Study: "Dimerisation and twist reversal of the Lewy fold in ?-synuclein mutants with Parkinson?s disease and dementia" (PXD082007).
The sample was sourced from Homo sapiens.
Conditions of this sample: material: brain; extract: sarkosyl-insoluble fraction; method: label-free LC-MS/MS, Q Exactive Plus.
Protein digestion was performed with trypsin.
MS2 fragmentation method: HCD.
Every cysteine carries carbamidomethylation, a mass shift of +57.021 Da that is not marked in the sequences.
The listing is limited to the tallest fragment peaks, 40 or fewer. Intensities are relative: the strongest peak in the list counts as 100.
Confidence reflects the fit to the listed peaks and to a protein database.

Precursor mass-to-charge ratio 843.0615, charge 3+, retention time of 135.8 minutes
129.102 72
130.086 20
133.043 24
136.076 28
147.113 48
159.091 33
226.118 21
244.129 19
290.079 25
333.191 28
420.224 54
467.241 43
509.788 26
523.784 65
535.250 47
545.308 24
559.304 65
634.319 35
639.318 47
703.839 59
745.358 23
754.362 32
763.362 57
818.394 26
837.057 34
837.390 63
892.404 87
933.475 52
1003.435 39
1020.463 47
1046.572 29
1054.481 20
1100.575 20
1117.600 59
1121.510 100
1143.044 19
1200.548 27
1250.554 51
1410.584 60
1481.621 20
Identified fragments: -
Best match: unassigned
Measured neutral mass: 2526.163 Da